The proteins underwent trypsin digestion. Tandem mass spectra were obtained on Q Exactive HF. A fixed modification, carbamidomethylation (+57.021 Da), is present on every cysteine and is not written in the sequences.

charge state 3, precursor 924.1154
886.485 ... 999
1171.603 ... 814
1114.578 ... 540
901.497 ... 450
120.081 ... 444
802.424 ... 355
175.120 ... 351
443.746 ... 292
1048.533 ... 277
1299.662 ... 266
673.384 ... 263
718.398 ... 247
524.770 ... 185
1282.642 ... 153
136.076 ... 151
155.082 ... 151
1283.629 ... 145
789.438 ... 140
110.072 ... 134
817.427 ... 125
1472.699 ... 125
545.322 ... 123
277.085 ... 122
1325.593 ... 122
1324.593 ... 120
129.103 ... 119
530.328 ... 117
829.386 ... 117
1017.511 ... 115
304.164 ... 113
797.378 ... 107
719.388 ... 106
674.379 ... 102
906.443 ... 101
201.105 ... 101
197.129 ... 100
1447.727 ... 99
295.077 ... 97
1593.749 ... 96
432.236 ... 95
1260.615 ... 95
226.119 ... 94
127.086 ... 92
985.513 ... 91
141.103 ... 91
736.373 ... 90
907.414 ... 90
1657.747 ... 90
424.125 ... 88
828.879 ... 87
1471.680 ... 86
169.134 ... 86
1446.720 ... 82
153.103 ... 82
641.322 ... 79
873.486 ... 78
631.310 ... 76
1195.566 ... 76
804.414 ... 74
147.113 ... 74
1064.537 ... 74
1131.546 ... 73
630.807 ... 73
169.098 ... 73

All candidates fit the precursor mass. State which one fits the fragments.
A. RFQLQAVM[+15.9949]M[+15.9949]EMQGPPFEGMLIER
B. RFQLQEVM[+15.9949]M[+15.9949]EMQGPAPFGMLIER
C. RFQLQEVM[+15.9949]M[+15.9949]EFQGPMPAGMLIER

Option C: RFQLQEVM[+15.9949]M[+15.9949]EFQGPMPAGMLIER.

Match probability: 99%
Peak labels: 175.120 is y1, 304.164 is y2, 530.328 is y4, 718.398 is y6, 789.438 is y7, 886.485 is y8, 443.746 is y8(2+), 1017.511 is y9, 1114.578 is y10, 1171.603 is y11, 1299.662 is y12, 1446.720 is y13, 432.236 is b3, 545.322 is b4, 673.384 is b5, 802.424 is b6, 901.497 is b7, 1048.533 is b8, 524.770 is b8(2+), 1195.566 is b9, 1324.593 is b10, 1471.680 is b11, 828.879 is b13(2+), 1282.642 is y12-NH3, 641.322 is y12-H2O(2+), 1260.615 is b10-CH4SO, 127.086 is internal GP-CO, 141.103 is internal PA-CO, 155.082 is internal GP, 169.098 is internal PA, 226.119 is internal PAG, 277.085 is internal M[+15.9949]E, 295.077 is internal M[+15.9949]M[+15.9949], 424.125 is internal M[+15.9949]M[+15.9949]E, 120.081 is immonium F, 829.386 is b13(2+) iso1, 1325.593 is b10 iso1, 1447.727 is y13 iso1